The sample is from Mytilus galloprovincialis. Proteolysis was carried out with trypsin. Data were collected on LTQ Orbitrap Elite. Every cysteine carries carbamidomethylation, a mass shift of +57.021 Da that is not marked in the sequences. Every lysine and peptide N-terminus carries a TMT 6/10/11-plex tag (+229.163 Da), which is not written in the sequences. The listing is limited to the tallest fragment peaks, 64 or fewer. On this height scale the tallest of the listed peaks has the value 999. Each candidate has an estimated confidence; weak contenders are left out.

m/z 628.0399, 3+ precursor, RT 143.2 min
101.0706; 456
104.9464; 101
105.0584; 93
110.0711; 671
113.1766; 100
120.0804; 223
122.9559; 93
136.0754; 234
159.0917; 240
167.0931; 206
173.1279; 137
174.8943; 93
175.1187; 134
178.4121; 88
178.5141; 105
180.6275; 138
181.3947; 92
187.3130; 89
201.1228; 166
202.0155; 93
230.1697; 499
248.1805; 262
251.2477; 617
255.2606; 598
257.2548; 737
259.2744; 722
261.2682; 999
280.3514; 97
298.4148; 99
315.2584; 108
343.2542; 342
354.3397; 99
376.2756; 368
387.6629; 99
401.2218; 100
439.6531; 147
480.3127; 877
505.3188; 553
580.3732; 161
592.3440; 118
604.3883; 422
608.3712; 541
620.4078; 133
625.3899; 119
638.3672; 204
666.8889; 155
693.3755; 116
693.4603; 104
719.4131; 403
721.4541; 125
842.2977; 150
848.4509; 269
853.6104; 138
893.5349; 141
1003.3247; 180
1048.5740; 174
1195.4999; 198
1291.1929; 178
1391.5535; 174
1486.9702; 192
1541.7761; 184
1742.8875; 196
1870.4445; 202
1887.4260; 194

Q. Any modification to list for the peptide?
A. No, none to report.

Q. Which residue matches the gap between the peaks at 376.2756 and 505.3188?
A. The match is glutamate (E): gap 129.0432, residue mass 129.0426.

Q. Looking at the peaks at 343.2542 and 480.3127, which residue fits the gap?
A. The interval measures 137.0585 and matches histidine (H), residue mass 137.0589.

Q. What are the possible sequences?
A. LHQLLSLEDVEK (firm)

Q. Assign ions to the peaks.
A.
376.2756: y1
505.3188: y2
604.3883: y3
719.4131: y4
848.4509: y5
1048.5740: y7
343.2542: b1
480.3127: b2
608.3712: b3
721.4541: b4
315.2584: a1
580.3732: a3
693.4603: a4
101.0706: Imm-Q
110.0711: Imm-H
230.1697: cleaved tag